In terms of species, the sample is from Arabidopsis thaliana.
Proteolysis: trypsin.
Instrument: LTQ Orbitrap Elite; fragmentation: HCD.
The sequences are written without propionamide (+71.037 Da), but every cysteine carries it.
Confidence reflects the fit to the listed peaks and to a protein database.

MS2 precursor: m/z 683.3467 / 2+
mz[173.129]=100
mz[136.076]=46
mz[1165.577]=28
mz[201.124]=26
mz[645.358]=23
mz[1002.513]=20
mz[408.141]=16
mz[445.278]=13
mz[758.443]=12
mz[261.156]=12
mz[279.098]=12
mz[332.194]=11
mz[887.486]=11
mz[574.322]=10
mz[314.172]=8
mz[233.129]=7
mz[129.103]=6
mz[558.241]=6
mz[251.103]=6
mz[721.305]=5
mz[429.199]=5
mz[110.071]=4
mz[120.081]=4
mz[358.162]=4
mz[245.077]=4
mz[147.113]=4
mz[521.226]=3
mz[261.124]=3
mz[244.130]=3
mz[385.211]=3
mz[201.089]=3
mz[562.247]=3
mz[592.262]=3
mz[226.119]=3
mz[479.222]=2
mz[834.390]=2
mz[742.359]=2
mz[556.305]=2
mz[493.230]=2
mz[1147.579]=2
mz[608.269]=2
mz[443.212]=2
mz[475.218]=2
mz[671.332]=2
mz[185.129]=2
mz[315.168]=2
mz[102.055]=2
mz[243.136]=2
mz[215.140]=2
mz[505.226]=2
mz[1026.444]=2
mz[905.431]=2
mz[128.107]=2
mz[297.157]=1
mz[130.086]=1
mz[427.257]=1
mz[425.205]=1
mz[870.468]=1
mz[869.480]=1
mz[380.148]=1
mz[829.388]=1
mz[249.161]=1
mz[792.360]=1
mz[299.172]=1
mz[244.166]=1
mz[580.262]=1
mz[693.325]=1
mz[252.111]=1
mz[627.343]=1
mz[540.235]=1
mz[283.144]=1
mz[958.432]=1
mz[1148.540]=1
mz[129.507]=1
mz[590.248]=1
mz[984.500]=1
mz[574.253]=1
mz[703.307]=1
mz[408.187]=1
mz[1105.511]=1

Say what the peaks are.
147.113: y1, 261.156: y2, 332.194: y3, 445.278: y4, 574.322: y5, 645.358: y6, 758.443: y7, 887.486: y8, 1002.513: y9, 1165.577: y10, 201.124: b2, 129.103: y1-H2O, 130.086: y1-NH3, 244.130: y2-NH3, 315.168: y3-NH3, 556.305: y5-H2O, 627.343: y6-H2O, 869.480: y8-H2O, 984.500: y9-H2O, 1148.540: y10-NH3, 590.248: b5-H2O, 173.129: a2, 185.129: IA internal, 201.089: AE internal, 215.140: EI-CO internal, 243.136: EI internal, 245.077: DE internal, 251.103: YD-CO internal, 279.098: YD internal, 299.172: LAN internal, 314.172: EIA internal, 358.162: DEI internal, 385.211: AELA internal, 408.141: YDE internal, 427.257: IAEL internal, 429.199: DEIA internal, 443.212: EIAE internal, 521.226: IYDE internal, 102.055: immonium E, 136.076: immonium Y

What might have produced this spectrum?
1) SIYDEIAELANK (very strong)

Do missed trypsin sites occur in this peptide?
Zero.

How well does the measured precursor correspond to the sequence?
Against the calculated m/z of 683.3485, the error is -2.6 ppm.

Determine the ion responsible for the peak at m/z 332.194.
Ion: y3. m/z: 332.194. Corresponds to the last 3 residues (ANK), charge 1+.